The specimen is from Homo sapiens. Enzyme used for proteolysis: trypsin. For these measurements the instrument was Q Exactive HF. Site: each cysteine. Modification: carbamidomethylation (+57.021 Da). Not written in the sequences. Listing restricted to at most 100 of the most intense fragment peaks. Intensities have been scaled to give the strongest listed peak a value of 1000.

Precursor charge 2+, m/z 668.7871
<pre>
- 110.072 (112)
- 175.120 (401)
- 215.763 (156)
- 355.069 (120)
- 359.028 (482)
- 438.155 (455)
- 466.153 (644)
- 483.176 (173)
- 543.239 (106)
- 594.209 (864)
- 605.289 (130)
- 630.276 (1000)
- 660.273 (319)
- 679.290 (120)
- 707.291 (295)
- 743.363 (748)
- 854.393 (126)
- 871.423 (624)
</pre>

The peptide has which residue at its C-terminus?
Arginine, symbol R.

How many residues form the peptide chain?
It contains 11 residues.

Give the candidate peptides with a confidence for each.
(pyro)-QCGHQISACHR 0.99

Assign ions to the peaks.
175.12 → y(1)
543.24 → y(4)
630.28 → y(5)
743.36 → y(6)
871.42 → y(7)
466.15 → b(4)
594.21 → b(5)
707.29 → b(6)
854.39 → y(7)-NH3
438.16 → a(4)
660.27 → p-NH3++
483.18 → int CGHQ
110.07 → immonium H

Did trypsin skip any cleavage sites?
No.

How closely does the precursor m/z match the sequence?
Compared with the calculated m/z (668.7853), the error amounts to +2.7 ppm.